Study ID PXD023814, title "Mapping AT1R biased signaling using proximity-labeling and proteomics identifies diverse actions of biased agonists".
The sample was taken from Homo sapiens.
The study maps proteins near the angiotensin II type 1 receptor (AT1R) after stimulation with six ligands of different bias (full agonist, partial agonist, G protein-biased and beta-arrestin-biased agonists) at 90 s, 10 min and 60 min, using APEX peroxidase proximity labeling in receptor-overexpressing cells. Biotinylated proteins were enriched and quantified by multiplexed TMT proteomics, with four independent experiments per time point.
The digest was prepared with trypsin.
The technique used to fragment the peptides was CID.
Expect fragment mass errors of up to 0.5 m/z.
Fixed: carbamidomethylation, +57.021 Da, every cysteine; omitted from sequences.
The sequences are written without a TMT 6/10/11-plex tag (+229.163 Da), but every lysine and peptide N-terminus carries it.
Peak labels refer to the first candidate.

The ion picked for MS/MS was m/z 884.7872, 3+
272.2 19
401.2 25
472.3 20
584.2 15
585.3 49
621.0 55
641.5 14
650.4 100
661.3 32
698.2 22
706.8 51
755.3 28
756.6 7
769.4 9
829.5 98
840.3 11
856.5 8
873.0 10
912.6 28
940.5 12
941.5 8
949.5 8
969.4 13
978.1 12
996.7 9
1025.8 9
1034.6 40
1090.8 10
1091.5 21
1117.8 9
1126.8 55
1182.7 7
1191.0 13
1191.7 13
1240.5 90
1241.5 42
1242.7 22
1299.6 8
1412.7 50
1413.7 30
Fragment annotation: 272.2 y2 | 401.2 y3 | 472.3 y4 | 585.3 y5 | 621.0 y11²⁺ | 641.5 b11-H2O²⁺ | 650.4 b11²⁺ | 661.3 b4 | 698.2 y6 or b12-H2O²⁺ | 706.8 b12²⁺ | 755.3 y7 or b13²⁺ | 829.5 b6 | 856.5 b15²⁺ | 912.6 y17²⁺ | 940.5 b16-H2O²⁺ | 949.5 b16²⁺ | 978.1 b17²⁺ | 996.7 y19²⁺ | 1025.8 b18-H2O²⁺ | 1034.6 b18²⁺ | 1091.5 b19²⁺ | 1117.8 b20-H2O²⁺ | 1126.8 b20²⁺ | 1191.0 b21²⁺ | 1240.5 y11 | 1241.5 y11 M+1 | 1299.6 b11 | 1412.7 b12 | 1413.7 b12 M+1
Rank 1: ESNTPAPSTQGLPDSWGIIAEPR, 99%
Modified residues: only the fixed ones
Calculated monoisotopic mass: 2651.3394 Da
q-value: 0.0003
Taxon: Homo sapiens
Measured neutral mass: 2651.340 Da
Residues the ladder does not order: E1-T4, P5-A6, P7-G11, P13-S15, P22-R23